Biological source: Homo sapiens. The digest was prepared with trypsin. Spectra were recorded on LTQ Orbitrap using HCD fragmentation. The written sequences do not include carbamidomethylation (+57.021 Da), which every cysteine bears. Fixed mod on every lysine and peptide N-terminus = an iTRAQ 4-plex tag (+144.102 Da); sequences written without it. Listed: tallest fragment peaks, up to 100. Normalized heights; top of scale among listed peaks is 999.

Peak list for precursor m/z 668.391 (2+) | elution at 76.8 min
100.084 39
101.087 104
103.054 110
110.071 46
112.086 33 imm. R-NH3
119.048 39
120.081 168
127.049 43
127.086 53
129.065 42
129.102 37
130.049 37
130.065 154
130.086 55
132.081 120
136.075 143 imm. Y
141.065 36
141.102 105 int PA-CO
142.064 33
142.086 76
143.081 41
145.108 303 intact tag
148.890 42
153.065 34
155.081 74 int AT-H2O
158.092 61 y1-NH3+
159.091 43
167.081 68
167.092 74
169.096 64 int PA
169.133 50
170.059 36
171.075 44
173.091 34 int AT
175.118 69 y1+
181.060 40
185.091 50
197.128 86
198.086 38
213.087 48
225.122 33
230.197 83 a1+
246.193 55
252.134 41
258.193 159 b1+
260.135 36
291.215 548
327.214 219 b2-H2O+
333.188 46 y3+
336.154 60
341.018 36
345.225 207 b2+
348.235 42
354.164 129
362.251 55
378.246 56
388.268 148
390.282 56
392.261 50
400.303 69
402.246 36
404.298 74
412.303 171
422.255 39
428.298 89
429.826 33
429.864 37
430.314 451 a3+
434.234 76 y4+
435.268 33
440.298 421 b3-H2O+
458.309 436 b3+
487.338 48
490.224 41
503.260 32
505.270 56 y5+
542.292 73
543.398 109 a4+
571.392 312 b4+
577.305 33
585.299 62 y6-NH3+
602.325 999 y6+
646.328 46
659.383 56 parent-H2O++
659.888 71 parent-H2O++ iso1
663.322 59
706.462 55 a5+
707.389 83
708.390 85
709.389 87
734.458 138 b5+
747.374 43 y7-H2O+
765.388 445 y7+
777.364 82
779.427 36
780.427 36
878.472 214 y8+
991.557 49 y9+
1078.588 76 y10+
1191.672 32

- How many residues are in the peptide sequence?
  Its length is 11 residues.

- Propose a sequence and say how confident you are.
  LSILYPATTGR
Estimated confidence: confident, 99%
Other candidates: none found

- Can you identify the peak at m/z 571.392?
  At m/z 571.392 the ion is b4+, which denotes the first 4 residues (LSIL), charge 1+.

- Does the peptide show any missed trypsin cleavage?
  Missed cleavages: none.